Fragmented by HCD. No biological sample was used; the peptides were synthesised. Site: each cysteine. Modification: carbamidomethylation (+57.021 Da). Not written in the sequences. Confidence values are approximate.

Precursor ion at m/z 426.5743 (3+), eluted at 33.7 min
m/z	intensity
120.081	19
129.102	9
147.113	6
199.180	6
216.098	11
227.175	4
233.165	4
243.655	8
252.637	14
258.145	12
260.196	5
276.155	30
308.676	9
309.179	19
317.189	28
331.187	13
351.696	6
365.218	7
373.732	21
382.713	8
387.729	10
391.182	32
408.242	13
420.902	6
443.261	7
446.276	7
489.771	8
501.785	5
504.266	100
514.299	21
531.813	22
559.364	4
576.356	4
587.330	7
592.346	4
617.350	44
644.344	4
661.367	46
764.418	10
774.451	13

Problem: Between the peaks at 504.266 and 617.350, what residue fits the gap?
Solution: It works out to 113.084, which fits leucine or isoleucine (L/I) (residue mass 113.084).

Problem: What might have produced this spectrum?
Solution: SQKVAFLLDEK
Match probability: 99%

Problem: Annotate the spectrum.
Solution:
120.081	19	imm(F)
129.102	9	y1-H2O
147.113	6	y1
199.180	6	internal-LL-CO
216.098	11	b2
227.175	4	internal-LL
233.165	4	none
243.655	8	none
252.637	14	y4^2
258.145	12	y2-H2O
260.196	5	none
276.155	30	y2
308.676	9	none
309.179	19	y5^2
317.189	28	none
331.187	13	b6^2
351.696	6	none
365.218	7	none
373.732	21	none
382.713	8	y6^2
387.729	10	b7^2
391.182	32	y3
408.242	13	none
420.902	6	precursor-NH3^3
443.261	7	b4
446.276	7	internal-KVAF
489.771	8	none
501.785	5	b9^2
504.266	100	y4
514.299	21	b5
531.813	22	y9^2
559.364	4	none
576.356	4	none
587.330	7	y10-NH3^2
592.346	4	none
617.350	44	y5
644.344	4	b6-NH3
661.367	46	b6
764.418	10	y6
774.451	13	b7

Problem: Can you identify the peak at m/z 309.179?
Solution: The m/z 309.179 peak is y5^2, meaning the last 5 residues (LLDEK), charge 2+.

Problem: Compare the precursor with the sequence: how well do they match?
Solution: Theoretical m/z = 426.5748, thus error = -1.3 ppm.

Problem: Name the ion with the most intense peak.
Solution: The peak at m/z 504.266 is assigned to y4, which represents the last 4 residues (LDEK), charge 1+.

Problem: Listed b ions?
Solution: b2, b4, b5, b6, b7 and b9.